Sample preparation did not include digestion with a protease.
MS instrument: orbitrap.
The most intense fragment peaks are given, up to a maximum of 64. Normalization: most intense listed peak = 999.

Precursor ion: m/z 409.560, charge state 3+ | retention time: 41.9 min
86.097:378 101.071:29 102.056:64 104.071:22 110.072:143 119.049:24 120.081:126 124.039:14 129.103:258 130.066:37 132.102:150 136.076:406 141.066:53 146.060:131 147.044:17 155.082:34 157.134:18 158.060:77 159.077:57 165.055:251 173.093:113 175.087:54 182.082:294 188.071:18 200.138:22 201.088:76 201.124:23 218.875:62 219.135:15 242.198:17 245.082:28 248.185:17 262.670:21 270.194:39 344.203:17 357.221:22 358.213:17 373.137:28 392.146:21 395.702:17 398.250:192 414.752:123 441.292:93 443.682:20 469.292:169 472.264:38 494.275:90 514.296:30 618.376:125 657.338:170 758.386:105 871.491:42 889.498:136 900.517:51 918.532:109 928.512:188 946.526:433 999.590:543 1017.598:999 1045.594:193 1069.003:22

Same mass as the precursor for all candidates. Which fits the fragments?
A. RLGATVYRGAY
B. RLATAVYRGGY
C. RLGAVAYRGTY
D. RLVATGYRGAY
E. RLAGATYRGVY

Option E. Matched b and y ions: 4 for A, 3 for B, 4 for C, 3 for D and 10 for E.

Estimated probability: 0.99
Fragment ions: 182.082: y1+ +Y | 494.275: y4+ +RGV | 657.338: y5+ +Y | 758.386: y6+ +T | 270.194: b2+ +RL | 398.250: b4+ +AG | 469.292: b5+ +A | 889.498: b8+ +TYR | 946.526: b9+ +G | 1045.594: b10+ +V | 871.491: b8-H2O+ | 928.512: b9-H2O+ | 514.296: b10-H2O++ | 242.198: a2+ | 441.292: a5+ | 918.532: a9+ | 1017.598: a10+ | 155.082: AT-H2O internal | 173.093: AT internal | 86.097: Imm-L/I | 136.076: Imm-Y